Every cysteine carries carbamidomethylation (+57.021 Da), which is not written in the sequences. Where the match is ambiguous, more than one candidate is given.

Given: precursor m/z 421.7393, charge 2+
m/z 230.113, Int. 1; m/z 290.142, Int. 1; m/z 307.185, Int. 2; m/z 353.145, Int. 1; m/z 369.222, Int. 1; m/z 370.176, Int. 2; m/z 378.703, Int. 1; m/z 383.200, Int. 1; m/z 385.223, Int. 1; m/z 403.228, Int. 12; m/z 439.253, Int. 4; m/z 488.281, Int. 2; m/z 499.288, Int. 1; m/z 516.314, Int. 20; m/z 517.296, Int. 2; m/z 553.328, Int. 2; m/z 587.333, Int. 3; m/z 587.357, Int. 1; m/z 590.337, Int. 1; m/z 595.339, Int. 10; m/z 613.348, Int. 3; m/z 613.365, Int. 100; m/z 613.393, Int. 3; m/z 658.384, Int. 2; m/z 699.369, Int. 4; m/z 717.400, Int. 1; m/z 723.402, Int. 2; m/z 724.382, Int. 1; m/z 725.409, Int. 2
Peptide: TQPLLDR (probable)
Mods: none; Molecular formula: C36H63N11O12; Matched intensity: 78%; Cleavages seen: 4 of 6; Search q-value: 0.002; Protein match: Lysine--tRNA ligase (lysS, B8GXH3); Location: 439-445; Protein's organism: Caulobacter vibrioides; Cleavage: one end was not made by the enzyme; Order not fixed by the main ion series: T1-Q2, D6-R7
Annotated peaks: {"y(2) +DR": 290.142, "y(3) +L": 403.228, "y(4) +L": 516.314, "y(5) +P": 613.365, "y(5)++": 307.185, "b(2) +TQ": 230.113, "b(5) +PLL": 553.328, "y(3)-H2O": 385.223, "y(4)-NH3": 499.288, "y(6)-H2O": 723.402, "y(6)-NH3": 724.382, "int. PLLD": 439.253}

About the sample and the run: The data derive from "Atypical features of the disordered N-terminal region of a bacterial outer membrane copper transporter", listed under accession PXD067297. The sample was sourced from Caulobacter vibrioides NA1000. Experimental condition: strain: NA1000; medium: PYE. The protease used was trypsin. MS used: timsTOF Pro.